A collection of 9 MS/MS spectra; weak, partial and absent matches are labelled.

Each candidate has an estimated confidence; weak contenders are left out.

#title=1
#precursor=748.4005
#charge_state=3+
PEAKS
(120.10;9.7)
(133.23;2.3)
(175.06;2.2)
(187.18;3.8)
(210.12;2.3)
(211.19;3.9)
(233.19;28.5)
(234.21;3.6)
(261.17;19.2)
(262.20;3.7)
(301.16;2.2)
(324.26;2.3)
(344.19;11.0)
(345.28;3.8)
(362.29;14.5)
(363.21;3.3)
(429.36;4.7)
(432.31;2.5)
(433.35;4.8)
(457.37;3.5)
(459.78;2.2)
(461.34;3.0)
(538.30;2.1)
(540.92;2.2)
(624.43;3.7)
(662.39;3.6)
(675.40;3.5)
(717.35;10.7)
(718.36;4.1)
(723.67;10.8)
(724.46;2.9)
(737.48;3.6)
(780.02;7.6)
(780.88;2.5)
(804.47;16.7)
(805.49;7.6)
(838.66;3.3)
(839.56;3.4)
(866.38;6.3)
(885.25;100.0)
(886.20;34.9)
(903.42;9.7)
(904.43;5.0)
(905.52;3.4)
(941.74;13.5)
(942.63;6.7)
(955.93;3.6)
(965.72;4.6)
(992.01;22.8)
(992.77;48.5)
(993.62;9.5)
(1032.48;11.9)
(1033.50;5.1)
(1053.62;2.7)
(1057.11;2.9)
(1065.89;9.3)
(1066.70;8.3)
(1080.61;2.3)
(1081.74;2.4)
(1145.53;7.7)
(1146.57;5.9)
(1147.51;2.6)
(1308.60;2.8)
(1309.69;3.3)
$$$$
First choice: LFTLPLLHYLEVSGC[+125.0477]GSLR
Est. probability: 90%
Taxon: Homo sapiens | Neutral mass: 2242.180 Da
Annotated peaks:
885.25  y15²⁺
233.19  a2
992.01  y17²⁺
261.17  b2
804.47  y7
362.29  b3
941.74  y16²⁺
1032.48  y9
344.19  b3-H2O
723.67  y12²⁺
717.35  y6
120.10  imm. F
903.42  y8
1065.89  y18²⁺
1145.53  y10
780.02  y13²⁺
805.49  y7 13C
1146.57  y10 13C
1033.50  y9 13C
904.43  y8 13C
718.36  y6 13C
457.37  b4-H2O
363.21  b3 13C
1308.60  y11
432.31  y4
1080.61  b9-H2O
175.06  y1

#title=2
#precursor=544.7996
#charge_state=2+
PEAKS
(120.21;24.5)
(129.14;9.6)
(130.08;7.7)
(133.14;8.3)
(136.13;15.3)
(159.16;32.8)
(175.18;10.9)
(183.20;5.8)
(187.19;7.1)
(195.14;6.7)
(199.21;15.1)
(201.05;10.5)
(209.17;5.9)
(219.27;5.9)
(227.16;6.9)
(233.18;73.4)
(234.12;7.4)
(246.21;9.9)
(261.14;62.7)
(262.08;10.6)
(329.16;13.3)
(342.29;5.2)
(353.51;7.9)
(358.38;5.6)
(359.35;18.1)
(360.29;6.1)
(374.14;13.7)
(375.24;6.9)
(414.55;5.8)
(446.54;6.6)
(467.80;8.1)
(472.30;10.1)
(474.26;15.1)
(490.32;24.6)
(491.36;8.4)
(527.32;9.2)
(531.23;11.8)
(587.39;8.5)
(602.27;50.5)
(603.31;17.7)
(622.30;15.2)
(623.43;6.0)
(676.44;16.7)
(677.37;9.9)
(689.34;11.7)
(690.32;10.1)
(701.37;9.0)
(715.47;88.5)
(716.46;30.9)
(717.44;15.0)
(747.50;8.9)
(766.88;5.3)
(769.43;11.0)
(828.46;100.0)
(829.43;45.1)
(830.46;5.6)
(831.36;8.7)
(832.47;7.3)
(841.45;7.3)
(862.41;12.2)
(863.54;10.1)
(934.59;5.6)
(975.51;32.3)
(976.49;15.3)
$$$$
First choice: LFIIQAC[+125.0477]R
Est. probability: 45%
Competing matches: IFIIQAC[+125.0477]R (45%)
The I/L forms fit the peaks equally well.
Neutral mass: 1087.585 Da
Annotated peaks (best match):
828.46  y6
715.47  y5
233.18  a2
261.14  b2
602.27  y4
829.43  y6 13C
975.51  y7
716.46  y5 13C
120.21  imm. F
603.31  y4 13C
976.49  y7 13C
474.26  y3
374.14  b3
175.18  y1
587.39  a5
358.38  y5²⁺

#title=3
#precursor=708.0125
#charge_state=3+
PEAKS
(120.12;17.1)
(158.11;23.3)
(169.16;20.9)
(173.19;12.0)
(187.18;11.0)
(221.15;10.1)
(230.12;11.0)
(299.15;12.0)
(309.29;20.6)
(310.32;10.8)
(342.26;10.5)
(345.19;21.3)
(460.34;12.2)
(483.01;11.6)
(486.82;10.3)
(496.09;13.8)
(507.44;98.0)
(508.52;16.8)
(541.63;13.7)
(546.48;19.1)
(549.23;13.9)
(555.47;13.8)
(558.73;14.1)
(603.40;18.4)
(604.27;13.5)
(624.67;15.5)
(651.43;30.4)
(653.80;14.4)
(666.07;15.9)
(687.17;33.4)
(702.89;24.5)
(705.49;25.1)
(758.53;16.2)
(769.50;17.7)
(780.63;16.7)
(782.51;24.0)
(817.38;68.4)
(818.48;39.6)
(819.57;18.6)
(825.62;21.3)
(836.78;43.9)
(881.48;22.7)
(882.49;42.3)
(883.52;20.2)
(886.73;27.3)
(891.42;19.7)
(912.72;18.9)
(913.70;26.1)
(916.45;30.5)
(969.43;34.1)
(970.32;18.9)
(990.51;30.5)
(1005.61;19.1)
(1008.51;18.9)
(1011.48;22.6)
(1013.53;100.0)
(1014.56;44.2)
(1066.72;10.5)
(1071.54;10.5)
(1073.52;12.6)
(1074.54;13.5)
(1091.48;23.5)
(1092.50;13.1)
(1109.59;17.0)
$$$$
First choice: NALVSHLDGTTPVC[+125.0477]EDIGR
Est. probability: 90%
Taxon: Homo sapiens | Neutral mass: 2121.016 Da
Annotated peaks:
1013.53  y8
507.44  y8²⁺
817.38  y6
1014.56  y8 13C
818.48  y6 13C
969.43  y17²⁺
916.45  y7
158.11  a2 or y1-NH3
345.19  y3
169.16  b2-NH3
1008.51  b10
912.72  y16²⁺
1109.59  b11
758.53  b14-H2O²⁺
653.80  b13²⁺
555.47  b11²⁺
460.34  y4
173.19  y3²⁺
299.15  b3

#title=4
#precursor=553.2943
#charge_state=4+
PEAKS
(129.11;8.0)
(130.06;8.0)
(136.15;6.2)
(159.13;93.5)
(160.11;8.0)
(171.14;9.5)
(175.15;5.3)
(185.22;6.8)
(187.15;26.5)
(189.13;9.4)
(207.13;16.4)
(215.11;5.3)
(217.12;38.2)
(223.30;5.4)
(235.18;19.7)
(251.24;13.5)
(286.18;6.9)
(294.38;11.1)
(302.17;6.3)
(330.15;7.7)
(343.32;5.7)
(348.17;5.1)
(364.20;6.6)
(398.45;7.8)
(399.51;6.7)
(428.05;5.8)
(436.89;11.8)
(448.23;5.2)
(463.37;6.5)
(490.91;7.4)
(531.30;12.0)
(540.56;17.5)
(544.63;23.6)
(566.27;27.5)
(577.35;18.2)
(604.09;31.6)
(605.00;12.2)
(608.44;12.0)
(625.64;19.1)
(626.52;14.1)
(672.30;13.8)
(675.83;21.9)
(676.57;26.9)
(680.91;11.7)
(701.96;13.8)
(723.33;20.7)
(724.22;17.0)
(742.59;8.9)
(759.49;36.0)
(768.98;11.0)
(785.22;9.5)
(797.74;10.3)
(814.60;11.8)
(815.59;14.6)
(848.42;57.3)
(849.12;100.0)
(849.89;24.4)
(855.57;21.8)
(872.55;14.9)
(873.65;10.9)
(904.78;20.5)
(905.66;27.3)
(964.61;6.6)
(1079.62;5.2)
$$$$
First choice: TLSLSTYEVSAEGQKITPASK
Est. probability: 20%
Competing matches: TLKGETTTEAVDAATAEKVFK (10%)
More than one sequence is compatible with the scan.
Neutral mass: 2209.148 Da
Annotated peaks (best match):
217.12  y2-NH3
187.15  a2
723.33  y14²⁺
904.78  b17²⁺
872.55  y8
436.89  y8²⁺
797.74  b15²⁺
130.06  y1-NH3
129.11  y1-H2O
302.17  b3
136.15  imm. Y
215.11  b2

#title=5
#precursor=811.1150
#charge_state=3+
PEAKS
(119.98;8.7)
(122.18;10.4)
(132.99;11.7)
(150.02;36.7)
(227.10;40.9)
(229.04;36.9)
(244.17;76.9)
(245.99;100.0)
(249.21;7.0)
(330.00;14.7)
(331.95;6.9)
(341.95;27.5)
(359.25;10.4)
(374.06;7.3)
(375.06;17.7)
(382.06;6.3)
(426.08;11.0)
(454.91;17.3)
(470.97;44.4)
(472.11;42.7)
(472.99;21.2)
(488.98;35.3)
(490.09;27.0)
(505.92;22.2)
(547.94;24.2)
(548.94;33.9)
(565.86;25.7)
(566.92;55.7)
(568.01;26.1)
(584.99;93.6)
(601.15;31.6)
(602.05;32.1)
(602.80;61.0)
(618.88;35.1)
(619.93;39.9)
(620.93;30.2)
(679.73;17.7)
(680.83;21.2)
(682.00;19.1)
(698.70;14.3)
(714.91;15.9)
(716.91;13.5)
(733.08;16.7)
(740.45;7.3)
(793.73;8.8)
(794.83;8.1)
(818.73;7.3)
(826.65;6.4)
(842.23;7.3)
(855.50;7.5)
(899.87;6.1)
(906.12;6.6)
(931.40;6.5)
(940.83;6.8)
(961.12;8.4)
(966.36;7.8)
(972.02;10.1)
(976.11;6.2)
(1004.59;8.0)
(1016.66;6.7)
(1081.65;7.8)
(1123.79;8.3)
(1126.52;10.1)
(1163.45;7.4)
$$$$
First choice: not identified
Neutral mass: 2430.323 Da

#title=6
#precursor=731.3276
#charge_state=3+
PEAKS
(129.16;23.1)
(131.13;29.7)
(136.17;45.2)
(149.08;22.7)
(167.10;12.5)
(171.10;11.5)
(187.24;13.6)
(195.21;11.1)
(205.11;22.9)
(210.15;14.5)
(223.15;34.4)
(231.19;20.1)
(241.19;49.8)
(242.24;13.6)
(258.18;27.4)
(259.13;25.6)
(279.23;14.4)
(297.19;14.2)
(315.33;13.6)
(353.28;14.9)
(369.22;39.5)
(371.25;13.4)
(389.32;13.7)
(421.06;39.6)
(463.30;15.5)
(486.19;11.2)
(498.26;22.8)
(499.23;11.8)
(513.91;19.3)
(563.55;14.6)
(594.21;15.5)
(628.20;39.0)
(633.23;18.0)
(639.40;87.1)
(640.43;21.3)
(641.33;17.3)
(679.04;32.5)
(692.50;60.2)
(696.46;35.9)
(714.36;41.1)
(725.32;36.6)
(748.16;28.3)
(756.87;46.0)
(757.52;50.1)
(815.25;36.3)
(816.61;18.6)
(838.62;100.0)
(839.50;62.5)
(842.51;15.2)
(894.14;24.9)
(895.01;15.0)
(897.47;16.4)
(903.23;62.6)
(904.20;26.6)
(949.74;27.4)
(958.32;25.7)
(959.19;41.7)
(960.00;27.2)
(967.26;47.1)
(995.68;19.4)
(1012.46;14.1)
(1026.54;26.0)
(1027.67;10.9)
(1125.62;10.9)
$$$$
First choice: unknown
Neutral mass: 2190.961 Da

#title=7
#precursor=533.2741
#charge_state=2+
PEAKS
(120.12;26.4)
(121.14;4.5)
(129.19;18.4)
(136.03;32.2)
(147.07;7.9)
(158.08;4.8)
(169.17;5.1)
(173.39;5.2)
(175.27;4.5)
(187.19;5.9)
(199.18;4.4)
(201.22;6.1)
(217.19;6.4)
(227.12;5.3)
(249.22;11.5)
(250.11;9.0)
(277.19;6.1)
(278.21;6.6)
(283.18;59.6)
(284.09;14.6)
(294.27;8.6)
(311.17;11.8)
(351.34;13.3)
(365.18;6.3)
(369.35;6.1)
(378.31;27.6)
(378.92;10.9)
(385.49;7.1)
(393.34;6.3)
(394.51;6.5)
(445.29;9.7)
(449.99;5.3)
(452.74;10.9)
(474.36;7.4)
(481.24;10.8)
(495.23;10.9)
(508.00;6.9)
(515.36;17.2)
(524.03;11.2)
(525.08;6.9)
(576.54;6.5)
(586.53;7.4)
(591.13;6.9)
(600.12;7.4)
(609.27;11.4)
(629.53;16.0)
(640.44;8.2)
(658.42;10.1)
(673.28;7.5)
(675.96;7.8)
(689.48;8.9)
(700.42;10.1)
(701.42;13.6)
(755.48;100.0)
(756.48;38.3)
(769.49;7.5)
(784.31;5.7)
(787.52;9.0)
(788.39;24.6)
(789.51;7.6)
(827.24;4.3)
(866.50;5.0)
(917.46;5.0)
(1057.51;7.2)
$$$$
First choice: no peptide assigned
Neutral mass: 1064.534 Da

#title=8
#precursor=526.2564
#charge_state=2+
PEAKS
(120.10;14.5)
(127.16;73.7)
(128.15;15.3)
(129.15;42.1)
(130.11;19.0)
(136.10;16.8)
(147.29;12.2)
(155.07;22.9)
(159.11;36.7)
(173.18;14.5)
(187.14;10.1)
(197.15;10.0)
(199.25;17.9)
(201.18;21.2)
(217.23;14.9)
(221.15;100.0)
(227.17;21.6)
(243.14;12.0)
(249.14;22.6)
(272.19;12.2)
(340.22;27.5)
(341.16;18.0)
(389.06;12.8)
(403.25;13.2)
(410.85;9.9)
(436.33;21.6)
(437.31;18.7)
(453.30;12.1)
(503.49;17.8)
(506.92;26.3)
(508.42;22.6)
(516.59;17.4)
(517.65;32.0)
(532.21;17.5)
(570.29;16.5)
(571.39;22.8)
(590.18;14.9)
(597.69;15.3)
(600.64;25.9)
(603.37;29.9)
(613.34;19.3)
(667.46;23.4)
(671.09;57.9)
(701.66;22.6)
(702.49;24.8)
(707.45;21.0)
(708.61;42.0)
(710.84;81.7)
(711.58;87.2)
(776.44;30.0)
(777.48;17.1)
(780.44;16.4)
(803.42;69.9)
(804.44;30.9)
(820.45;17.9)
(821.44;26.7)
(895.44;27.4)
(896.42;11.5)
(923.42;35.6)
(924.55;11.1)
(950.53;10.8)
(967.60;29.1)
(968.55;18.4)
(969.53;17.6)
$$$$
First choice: unidentified
Neutral mass: 1050.498 Da

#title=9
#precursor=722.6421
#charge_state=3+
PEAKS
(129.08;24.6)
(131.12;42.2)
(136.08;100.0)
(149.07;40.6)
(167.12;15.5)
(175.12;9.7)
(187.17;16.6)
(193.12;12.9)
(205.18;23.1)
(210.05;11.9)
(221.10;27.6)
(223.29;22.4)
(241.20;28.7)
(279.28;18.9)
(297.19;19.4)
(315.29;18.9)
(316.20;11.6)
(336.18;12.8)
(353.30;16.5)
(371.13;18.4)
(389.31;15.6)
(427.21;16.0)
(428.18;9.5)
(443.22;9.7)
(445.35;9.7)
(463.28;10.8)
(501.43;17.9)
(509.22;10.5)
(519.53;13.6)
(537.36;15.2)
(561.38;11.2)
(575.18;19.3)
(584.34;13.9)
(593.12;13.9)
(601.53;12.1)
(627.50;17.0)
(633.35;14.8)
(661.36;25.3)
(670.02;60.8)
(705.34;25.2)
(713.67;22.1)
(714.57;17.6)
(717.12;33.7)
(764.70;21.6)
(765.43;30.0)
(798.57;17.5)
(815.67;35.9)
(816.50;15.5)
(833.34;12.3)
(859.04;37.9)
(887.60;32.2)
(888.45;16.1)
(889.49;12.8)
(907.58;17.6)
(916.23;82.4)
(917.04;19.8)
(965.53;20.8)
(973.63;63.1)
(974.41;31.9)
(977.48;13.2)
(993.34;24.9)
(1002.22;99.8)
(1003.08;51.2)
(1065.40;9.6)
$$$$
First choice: YGDGGSTFQSTTGHC[+125.0477]VHMR
Est. probability: 90%
Taxon: Homo sapiens | Neutral mass: 2164.904 Da
Annotated peaks:
136.08  imm. Y
1002.22  y18²⁺
916.23  y16²⁺
973.63  y17²⁺
859.04  y14²⁺
815.67  y13²⁺
887.60  y15²⁺
221.10  b2
764.70  y12²⁺
907.58  y6 or y16-NH3²⁺
627.50  y10²⁺
537.36  b6
193.12  a2
336.18  b3
509.22  a6
175.12  y1
443.22  y3
1065.40  y8

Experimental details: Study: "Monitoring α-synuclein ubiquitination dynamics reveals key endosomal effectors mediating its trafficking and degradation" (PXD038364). Sampled organism(s): Homo sapiens. The digest was prepared with trypsin. The fragment scans are low resolution (about ±0.5 m/z).